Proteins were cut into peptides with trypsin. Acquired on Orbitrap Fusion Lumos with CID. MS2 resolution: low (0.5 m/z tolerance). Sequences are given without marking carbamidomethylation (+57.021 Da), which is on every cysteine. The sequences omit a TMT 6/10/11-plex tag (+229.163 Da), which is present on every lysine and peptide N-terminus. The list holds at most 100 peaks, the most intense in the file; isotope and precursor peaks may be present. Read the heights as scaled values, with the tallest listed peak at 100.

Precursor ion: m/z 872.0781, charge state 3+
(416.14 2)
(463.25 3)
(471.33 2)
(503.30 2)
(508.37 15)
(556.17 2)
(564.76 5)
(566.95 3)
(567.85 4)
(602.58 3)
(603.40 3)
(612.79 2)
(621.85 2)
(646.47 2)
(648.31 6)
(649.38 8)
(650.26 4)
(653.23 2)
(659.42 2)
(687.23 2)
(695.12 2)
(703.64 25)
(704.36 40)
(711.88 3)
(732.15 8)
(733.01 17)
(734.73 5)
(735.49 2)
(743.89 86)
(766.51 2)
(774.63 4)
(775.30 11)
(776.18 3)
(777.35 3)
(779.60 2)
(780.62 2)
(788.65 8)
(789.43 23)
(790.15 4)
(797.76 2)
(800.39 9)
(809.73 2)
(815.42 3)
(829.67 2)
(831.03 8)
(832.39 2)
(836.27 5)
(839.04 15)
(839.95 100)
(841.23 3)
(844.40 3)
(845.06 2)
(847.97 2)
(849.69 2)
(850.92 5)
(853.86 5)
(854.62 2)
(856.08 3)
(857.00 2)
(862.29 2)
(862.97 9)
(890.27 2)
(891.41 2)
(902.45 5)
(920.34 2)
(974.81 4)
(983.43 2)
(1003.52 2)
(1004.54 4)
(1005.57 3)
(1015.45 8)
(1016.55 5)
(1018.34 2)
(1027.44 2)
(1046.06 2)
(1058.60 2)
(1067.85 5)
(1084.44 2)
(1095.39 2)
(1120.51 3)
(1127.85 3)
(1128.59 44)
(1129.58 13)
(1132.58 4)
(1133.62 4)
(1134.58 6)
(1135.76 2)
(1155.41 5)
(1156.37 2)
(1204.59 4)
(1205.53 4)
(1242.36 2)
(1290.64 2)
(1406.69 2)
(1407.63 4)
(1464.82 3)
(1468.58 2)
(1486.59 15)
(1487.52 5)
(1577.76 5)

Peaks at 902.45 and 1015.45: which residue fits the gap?
The match is leucine or isoleucine (L/I): gap 113.00, residue mass 113.08.

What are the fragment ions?
508.37 [b7++], 621.85 [y10++], 743.89 [y12++], 800.39 [y6 or y13++], 902.45 [b6], 1015.45 [b7], 1016.55 [b7 13C], 1128.59 [b8], 1129.58 [b8 13C], 1155.41 [y9], 1156.37 [y9 13C], 1242.36 [y10], 1486.59 [y12], 1487.52 [y12 13C]

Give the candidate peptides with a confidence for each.
LQTTDNLLPM[Oxidation]SPEEFDEM[Oxidation]SR (confident)